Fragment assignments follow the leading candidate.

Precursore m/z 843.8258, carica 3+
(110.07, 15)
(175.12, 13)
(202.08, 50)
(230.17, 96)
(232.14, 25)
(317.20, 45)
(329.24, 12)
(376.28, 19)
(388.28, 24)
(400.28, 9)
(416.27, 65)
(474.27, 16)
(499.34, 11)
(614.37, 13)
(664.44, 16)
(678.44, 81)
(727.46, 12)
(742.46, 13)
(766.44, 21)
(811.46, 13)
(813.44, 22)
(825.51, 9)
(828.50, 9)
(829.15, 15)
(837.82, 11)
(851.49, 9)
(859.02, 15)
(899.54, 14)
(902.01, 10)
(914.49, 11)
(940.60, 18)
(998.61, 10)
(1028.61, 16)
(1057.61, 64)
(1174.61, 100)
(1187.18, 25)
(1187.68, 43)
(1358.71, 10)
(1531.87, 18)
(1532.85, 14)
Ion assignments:
175.12  y1 +R
232.14  y2 +G
474.27  y4 +LE
813.44  y7 +PLE
914.49  y8 +T
1174.61  y10 +PY
1531.87  y11 +K(+229.16)
766.44  y11^2
851.49  y13^2 +AV
902.01  y14^2 +T
1057.61  y17^2 +PTI
317.20  b1 +(+229.16)-S
416.27  b2 +V
614.37  b4 +PT
727.46  b5 +I
828.50  b6 +T
899.54  b7 +A
998.61  b8 +V
678.44  b9^2 +K(+229.16)
859.02  b12^2 +PYT
1028.61  b15^2 +PLE
388.28  a2
837.82  precursor-H2O^3
230.17  whole tag
Top hit: (+229.16)-SVPTITAVK(+229.16)PYTPLELEGR
Est. probability: 0.99
Close rivals: -
Share of listed intensity explained: 71% | Backbone bonds with an ion: 13 of 18 | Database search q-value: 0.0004 | Precursor neutral mass: 2528.456 Da

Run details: Taxon: Chryseobacterium sp. P567. Experimental condition: strain: WX1; material: cells; time: 24 h; medium: doxycycline degradation medium. Protease for the digest: trypsin. Acquisition: HCD on Orbitrap Exploris 480.